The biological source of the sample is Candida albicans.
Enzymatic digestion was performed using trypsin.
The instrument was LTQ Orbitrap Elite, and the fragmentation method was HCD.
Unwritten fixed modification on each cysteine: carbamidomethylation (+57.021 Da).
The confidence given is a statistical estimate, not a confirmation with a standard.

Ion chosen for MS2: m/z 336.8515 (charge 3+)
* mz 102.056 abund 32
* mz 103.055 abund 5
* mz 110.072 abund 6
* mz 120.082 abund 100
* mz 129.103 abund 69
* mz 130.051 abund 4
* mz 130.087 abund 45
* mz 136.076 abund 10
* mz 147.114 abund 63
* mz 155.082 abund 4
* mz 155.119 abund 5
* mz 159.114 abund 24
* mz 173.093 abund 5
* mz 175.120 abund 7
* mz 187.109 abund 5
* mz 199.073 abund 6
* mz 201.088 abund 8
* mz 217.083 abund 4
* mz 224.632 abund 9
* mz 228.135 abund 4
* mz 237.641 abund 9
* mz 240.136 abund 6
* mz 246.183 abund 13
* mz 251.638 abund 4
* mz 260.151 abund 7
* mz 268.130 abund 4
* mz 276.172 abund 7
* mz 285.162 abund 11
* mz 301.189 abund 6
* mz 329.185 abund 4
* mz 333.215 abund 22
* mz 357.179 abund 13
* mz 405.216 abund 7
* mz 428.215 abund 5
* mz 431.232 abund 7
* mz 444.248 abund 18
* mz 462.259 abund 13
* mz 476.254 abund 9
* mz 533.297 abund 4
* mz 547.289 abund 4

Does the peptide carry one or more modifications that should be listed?
Modifications to report: none.

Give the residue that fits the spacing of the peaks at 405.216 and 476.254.
gap=71.038; residue=alanine (A); residue mass=71.037

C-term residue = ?
K = lysine.

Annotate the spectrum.
147.11 -> y1, 246.18 -> y2, 333.22 -> y3, 462.26 -> y4, 533.30 -> y5, 276.17 -> b2, 405.22 -> b3, 476.25 -> b4, 547.29 -> b5, 129.10 -> y1-H2O, 130.09 -> y1-NH3, 444.25 -> y4-H2O, 159.11 -> internal SV-CO, 173.09 -> internal EA-CO, 187.11 -> internal SV, 199.07 -> internal ES-H2O, 201.09 -> internal EA, 217.08 -> internal ES, 329.19 -> internal KEA, 102.06 -> E immonium, 120.08 -> F immonium

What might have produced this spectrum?
FKEAAESVK (very high, 99%)

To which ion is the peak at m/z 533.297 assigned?
The ion y5 gives the peak at m/z 533.297; it corresponds to the last 5 residues (AESVK), charge 1+.

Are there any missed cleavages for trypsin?
1; cleavage was missed after K2.

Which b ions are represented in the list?
b2, b3, b4 and b5.